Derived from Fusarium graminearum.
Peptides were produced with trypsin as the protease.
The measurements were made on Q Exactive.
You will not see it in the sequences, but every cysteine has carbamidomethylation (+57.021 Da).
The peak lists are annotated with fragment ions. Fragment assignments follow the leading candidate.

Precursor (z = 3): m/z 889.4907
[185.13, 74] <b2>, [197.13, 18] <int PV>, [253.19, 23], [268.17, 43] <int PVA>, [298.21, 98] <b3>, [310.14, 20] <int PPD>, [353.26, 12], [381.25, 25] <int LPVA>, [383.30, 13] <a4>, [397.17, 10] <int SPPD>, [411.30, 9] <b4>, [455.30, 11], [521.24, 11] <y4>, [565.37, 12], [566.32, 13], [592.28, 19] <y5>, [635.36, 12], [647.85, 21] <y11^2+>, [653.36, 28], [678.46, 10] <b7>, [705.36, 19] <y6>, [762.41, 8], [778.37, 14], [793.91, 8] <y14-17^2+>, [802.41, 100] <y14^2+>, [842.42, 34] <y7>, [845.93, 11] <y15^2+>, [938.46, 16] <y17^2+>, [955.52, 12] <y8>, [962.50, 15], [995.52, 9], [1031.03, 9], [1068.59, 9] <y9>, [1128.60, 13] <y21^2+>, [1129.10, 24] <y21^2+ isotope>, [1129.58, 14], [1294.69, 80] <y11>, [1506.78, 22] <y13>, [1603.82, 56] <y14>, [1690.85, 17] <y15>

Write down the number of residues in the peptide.
It contains 25 residues.

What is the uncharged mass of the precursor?
2665.450 Da. Working: subtract the proton mass 1.00728 from the m/z, then multiply by 3.

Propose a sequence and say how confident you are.
IALLPVALGQSPPDPELIHLAMQDK
Certainty: near certain

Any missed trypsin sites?
It has none.

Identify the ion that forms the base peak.
The ion y14^2+ accounts for m/z 802.41: the last 14 residues (PPDPELIHLAMQDK), charge 2+.

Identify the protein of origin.
Homoserine kinase (FUG_LOCUS35087, A0A2H3FFC8, Gibberella zeae), residues 246 to 270.

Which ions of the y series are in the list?
y4, y5, y6, y7, y8, y9, y11, y13, y14, y15, y17 and y21.